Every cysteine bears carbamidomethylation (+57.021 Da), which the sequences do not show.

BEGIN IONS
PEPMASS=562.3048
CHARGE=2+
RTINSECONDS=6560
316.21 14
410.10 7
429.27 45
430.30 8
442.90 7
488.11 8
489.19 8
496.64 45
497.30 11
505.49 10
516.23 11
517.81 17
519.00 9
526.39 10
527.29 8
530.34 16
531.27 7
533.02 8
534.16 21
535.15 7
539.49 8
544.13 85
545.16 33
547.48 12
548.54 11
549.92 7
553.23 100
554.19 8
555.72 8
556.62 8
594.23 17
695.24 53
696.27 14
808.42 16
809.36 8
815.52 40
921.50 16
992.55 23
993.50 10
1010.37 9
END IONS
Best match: YFPDATILAL
Confidence: 99%
Elemental formula: C55H82N10O15 | Monoisotopic mass: 1122.5961 Da | Mass error: -0.9 ppm | Intensity explained: 45% | Cleavages seen: 5 of 9 | Order taken from the database: Y1-A5
Assigned peaks: 553.23 precursor-H2O²⁺; 695.24 b6; 429.27 y4; 992.55 b9; 594.23 b5; 921.50 b8; 808.42 b7; 530.34 y5; 316.21 y3; 696.27 b6 13C; 993.50 b9 13C; 430.30 y4 13C; 809.36 b7 13C; 531.27 y5 13C

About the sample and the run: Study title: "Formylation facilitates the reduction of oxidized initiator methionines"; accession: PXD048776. Organism of origin: Escherichia coli. The study asks how formylation or acetylation of initiator methionines affects their oxidation and their enzymatic reduction by methionine sulfoxide reductases. These two runs appear to be in vitro assays of a formylated MobB N-terminal substrate reduced by MsrA or by MsrB. Experimental condition: method: C18 nanoLC, Orbitrap Fusion Lumos, positive mode, DDA CID. The proteins had been digested by trypsin. Precursors were fragmented using CID. Fragment masses are of low resolution, good to about 0.5 m/z.